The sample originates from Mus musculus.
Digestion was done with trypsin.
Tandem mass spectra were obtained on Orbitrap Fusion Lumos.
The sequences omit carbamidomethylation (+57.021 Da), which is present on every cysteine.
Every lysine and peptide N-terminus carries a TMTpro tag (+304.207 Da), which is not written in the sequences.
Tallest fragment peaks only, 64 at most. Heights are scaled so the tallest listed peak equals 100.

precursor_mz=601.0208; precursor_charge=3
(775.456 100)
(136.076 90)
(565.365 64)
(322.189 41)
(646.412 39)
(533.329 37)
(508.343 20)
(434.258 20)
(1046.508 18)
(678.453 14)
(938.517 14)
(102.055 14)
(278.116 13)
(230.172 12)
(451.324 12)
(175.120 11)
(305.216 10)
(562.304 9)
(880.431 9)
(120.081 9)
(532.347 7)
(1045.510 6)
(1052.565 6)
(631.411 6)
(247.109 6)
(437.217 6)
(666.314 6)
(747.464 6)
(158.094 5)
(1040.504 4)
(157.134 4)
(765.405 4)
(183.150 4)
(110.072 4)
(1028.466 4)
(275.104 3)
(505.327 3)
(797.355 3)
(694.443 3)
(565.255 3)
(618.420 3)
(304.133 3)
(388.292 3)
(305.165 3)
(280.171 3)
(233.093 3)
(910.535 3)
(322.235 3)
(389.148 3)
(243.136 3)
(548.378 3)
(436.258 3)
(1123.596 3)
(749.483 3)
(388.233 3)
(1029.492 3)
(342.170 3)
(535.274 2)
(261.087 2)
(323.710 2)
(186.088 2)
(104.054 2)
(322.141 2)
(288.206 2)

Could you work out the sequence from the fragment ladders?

Precursor m/z 601.0208 at 3+ works out to 1800.041 Da neutral mass.

y-ion ladder, read starting at the C-terminus, from H2O plus a proton (19.018):
y1 451.324: +432.306 = K(+304.21)
y2 508.343: +57.019 = G
y3 565.365: +57.022 = G
y4 678.453: +113.088 = L/I
y5 749.483: +71.030 = A
From the last y ion to the whole peptide (MH+): 1051.56 = a gap of unknown composition

b ions read from the N-terminal end; the starting point is a proton (1.007):
b1 434.258: +433.251 = E with the terminal +304.21
b2 533.329: +99.071 = V
b3 646.412: +113.083 = L/I
b4 775.456: +129.044 = E
b5 938.517: +163.061 = Y
b6 1052.565: +114.048 = N
b7 1123.596: +71.031 = A

So the match is EVLEYNALGGK, and its mass works out to 1800.028 Da. The steps do not tell L from I, so the letters chosen there are not shown by the ladders.

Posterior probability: 99%
Peak labels: 102.06 = E immonium | 136.08 = Y immonium | 158.09 = internal-NA-CO | 186.09 = internal-NA | 243.14 = internal-LE | 278.12 = internal-YN | 305.22 = intact tag | 434.26 = b1 | 451.32 = y1 | 505.33 = a2 | 508.34 = y2 | 533.33 = b2 | 565.37 = y3 | 618.42 = a3 | 646.41 = b3 | 678.45 = y4 | 747.46 = a4 | 749.48 = y5 | 775.46 = b4 | 938.52 = b5 | 1052.57 = b6 | 1123.60 = b7